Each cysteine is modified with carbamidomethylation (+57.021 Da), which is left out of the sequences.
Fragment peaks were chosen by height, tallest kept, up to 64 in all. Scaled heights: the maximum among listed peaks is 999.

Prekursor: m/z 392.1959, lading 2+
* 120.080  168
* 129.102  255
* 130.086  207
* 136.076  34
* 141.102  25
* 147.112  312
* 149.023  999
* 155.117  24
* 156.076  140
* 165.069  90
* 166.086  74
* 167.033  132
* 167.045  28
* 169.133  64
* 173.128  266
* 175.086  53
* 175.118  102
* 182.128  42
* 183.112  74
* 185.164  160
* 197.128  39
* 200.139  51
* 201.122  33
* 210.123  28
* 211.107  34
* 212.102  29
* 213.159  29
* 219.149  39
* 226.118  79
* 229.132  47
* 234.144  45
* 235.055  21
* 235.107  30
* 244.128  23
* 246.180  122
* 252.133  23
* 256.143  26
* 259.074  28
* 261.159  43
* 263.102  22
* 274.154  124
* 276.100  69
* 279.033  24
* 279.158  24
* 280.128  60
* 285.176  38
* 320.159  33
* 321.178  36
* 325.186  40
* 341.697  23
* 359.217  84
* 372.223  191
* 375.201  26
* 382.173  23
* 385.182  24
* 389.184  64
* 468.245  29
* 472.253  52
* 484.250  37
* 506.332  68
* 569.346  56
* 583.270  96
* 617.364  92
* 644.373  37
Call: SLDFSSK
Probability: 0.98
Not ruled out: none found
Chemical formula: C34H54N8O13
Theoretical neutral mass: 782.3810 Da
Cleavages seen: 5 of 6
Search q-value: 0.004
Source protein: Apolipoprotein B-100 (APOB, P04114)
Precursor neutral mass: 782.377 Da
Order not fixed by the main ion series: S1-L2
Fragment matches: 120.080 = immonium F, 129.102 = y(1)-18, 130.086 = y(1)-17, 147.112 = y(1), 173.128 = a(2), 183.112 = b(2)-18, 201.122 = b(2), 234.144 = y(2), 321.178 = y(3), 468.245 = y(4), 583.270 = y(5)

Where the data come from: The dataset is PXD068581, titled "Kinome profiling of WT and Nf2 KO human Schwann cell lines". This one is from Homo sapiens. Kinome profiling of an immortalized human Schwann cell line (02.3 2lambda) comparing a control line with three NF2 knockout clones generated by CRISPR-Cas9, to find kinases altered by NF2 loss in schwannoma models. Kinases were enriched by multiplexed inhibitor beads and measured by LC-MS/MS. Experimental condition: strain: hTERT ipn02.3 2lambda Schwann cell line; material: cultured Schwann cells; genotype: NF2 knockout; clone: NF2 knockout clone 3; medium: DMEM with 10% fetal bovine serum; extract: multiplexed kinase inhibitor bead (MIB) enrichment. Protein cleavage by trypsin. Instrument and fragmentation method: Q Exactive HF, HCD.